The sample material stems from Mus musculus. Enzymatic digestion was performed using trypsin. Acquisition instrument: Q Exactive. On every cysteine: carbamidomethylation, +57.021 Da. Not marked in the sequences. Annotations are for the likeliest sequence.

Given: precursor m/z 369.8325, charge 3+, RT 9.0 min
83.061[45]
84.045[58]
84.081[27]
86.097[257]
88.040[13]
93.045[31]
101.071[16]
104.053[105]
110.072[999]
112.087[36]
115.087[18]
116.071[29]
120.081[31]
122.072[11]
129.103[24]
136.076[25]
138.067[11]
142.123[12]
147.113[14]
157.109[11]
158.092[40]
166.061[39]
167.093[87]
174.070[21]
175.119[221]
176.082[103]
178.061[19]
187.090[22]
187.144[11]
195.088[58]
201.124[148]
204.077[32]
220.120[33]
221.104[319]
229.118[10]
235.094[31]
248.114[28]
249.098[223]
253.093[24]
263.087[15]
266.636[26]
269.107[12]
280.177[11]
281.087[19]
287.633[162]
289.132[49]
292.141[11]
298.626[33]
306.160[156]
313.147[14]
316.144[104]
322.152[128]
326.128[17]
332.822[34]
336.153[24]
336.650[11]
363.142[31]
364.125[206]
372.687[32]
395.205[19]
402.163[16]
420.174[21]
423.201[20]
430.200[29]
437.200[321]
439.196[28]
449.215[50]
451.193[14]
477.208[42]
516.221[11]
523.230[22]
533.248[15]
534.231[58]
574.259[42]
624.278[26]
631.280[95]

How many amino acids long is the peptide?
It has 9 residues.

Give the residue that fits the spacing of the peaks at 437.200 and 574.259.
A residue mass of 137.059, that of histidine (H), matches the observed gap of 137.059.

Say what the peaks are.
175.12: y1, 306.16: y2, 437.20: y3, 574.26: y4, 287.63: y4++, 631.28: y5, 316.14: y5++, 372.69: y6++, 430.20: y7++, 332.82: y8+++, 249.10: b2, 364.13: b3, 477.21: b4, 534.23: b5, 157.11: y1-H2O, 158.09: y1-NH3, 289.13: y2-NH3, 420.17: y3-NH3, 516.22: b5-H2O, 84.05: a1, 221.10: a2, 449.22: a4, 167.09: internal-GH-CO, 195.09: internal-GH, 201.12: internal-DL-CO, 229.12: internal-DL, 235.09: internal-MM-CO, 253.09: internal-HD, 263.09: internal-MM, 269.11: internal-HM, 326.13: internal-GHM, 423.20: internal-HDLG, 86.10: immonium L/I, 88.04: immonium D, 101.07: immonium Q, 104.05: immonium M, 110.07: immonium H, 112.09: immonium R-NH3

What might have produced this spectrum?
(pyro)-QHDLGHMMR [high, 99%]